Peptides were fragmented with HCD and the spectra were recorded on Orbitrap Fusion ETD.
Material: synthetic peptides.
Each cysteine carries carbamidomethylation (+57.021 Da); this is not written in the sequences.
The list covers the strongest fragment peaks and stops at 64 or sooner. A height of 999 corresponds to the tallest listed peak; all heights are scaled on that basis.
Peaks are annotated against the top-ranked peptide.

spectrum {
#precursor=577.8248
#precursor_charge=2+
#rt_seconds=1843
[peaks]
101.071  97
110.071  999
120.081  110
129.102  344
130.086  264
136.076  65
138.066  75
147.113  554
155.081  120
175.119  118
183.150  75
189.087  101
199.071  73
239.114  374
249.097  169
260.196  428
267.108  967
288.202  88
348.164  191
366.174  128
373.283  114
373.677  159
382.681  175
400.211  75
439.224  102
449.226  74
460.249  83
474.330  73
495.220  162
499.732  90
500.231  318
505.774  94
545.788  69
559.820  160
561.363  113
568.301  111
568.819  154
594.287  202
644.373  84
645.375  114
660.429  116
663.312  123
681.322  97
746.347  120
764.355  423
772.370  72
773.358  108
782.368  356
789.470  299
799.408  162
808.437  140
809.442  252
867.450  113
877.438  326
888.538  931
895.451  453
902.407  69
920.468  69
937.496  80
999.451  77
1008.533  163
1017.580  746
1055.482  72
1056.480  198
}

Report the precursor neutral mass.
It is 1153.635 Da, since (m/z − 1.00728) × 2 gives that value.

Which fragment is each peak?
{"147.113": "y1", "260.196": "y2", "373.283": "y3", "474.330": "y4", "561.363": "y5", "660.429": "y6", "789.470": "y7", "888.538": "y8", "1017.580": "y9", "267.108": "b2", "366.174": "b3", "495.220": "b4", "594.287": "b5", "681.322": "b6", "782.368": "b7", "895.451": "b8", "1008.533": "b9", "129.102": "y1-H2O", "130.086": "y1-NH3", "249.097": "b2-H2O", "348.164": "b3-H2O", "663.312": "b6-H2O", "764.355": "b7-H2O", "382.681": "b7-H2O++", "877.438": "b8-H2O", "439.224": "b8-H2O++", "239.114": "a2", "867.450": "a8", "568.819": "p-H2O++", "189.087": "internal-ST", "110.071": "H immonium"}

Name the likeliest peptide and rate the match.
HEVEVSTLLK - secure

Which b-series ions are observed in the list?
b2, b3, b4, b5, b6, b7, b8 and b9.